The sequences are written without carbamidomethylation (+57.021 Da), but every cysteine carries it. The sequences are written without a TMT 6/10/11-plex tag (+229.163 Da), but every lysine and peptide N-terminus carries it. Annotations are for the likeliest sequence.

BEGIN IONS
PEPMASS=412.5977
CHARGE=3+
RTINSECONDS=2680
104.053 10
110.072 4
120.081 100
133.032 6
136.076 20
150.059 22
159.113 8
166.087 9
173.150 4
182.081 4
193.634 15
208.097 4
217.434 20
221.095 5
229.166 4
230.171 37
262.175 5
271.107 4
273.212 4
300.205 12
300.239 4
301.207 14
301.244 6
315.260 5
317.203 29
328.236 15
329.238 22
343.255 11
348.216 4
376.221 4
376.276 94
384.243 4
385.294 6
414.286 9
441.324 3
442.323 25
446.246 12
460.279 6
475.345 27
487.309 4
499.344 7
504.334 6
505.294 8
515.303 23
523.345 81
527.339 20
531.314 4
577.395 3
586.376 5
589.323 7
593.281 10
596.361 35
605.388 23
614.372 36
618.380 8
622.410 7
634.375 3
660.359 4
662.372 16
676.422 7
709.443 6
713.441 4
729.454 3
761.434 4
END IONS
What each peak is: {"y1 +K": 376.276, "y2 +F": 523.345, "y2^2": 262.175, "y3 +V": 622.410, "y4 +S": 709.443, "b1 +S": 317.203, "b3 +PL": 527.339, "b4 +S": 614.372, "b5 +V": 713.441, "y3-NH3": 605.388, "b4-H2O": 596.361, "a3": 499.344, "a4": 586.376, "imm(F)": 120.081, "tag ion": 230.171}
Best hit: SPLSVFK
Confidence: near certain, 98%
Modified residues: only the fixed ones; Monoisotopic mass: 1234.7691 Da; Precursor error: +1.8 ppm; Explained intensity: 53%; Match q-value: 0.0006; Stretches of unproven order: P2-L3

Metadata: Sample organism: Rattus norvegicus. The digest was prepared with trypsin. Measured on Q Exactive HF (HCD).